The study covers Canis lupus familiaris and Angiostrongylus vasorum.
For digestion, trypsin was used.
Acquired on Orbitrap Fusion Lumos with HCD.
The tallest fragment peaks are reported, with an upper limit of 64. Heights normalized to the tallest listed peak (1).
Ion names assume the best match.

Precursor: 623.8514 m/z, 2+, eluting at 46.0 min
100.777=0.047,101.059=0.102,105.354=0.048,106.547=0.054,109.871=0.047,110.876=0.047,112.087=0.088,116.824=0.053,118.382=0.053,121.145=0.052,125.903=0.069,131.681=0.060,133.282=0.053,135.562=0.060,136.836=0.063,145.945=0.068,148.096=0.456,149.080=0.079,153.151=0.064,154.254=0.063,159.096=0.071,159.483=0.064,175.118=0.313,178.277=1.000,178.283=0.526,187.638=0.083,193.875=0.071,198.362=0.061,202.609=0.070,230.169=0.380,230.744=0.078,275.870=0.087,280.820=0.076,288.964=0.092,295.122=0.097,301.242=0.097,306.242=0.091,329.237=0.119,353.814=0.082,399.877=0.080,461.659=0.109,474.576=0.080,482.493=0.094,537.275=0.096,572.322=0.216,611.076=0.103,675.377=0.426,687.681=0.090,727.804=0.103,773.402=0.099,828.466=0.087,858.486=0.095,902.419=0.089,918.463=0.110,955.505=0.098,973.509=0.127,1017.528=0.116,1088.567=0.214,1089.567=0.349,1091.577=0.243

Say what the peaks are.
175.118 = y1 +R, 675.377 = y6, 918.463 = y8 +QD, 329.237 = b1 +[+229.1629]-V, 572.322 = b3 +QD, 773.402 = b5 +NS, 973.509 = b7 +IS, 955.505 = b7-H2O, 301.242 = a1, 112.087 = imm. R-NH3, 230.169 = whole tag

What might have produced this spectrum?
[+229.1629]-VQDNSISVR
Estimated confidence: fairly high, 95%

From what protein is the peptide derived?
Fibronectin (FN1, Q28275, Canis lupus), residues 1592 to 1600; the same sequence is also encoded elsewhere (other genes: 2).

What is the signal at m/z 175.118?
Assignment for m/z 175.118: y1, i.e. the last residue (R), charge 1+.

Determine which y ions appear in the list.
y1, y6 and y8.

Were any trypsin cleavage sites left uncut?
No.